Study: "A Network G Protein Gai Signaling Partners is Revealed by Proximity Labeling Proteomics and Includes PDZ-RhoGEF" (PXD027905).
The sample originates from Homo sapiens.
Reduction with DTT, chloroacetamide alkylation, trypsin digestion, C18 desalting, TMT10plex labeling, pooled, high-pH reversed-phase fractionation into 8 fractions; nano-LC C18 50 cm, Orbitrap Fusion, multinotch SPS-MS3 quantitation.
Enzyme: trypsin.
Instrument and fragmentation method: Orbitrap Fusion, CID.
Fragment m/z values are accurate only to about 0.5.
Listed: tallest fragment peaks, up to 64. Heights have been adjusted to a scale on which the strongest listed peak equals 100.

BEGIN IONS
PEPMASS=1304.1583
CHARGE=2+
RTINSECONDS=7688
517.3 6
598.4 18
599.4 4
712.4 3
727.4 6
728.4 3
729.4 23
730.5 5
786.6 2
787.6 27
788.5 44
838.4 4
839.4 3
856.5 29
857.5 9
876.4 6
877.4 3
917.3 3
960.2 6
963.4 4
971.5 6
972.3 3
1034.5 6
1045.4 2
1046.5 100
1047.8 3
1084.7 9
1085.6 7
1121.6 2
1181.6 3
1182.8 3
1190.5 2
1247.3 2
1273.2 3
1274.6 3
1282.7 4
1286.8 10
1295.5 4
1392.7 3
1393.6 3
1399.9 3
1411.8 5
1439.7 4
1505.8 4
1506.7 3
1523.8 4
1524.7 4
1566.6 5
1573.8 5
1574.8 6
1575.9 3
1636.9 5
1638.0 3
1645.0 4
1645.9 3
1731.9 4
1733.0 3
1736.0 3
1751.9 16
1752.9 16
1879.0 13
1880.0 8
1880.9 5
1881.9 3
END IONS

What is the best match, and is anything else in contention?
[+229.1629]-QQQDFSASSTTILDEEPIVNR [99%]

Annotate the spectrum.
y5	598.4
b4-NH3	712.4
y6	727.4
y6 isotope	728.4
b4	729.4
b4 isotope	730.5
y14++	787.6
y7-H2O	838.4
y7	856.5
y7 isotope	857.5
b5	876.4
b5 isotope	877.4
b6	963.4
y8	971.5
y8 isotope	972.3
b7	1034.5
y9	1084.7
y9 isotope	1085.6
b8	1121.6
b9-H2O	1190.5
b11-H2O	1392.7
b11-NH3	1393.6
y12	1399.9
b12-H2O	1505.8
b12	1523.8
b12 isotope	1524.7
y14	1573.8
y14 isotope	1574.8
b13	1636.9
b13 isotope	1638.0
y15	1645.0
y15 isotope	1645.9
y16	1731.9
y16 isotope	1733.0
b14	1751.9
b14 isotope	1752.9
y17	1879.0
y17 isotope	1880.0

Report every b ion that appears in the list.
b4, b5, b6, b7, b8, b12, b13 and b14.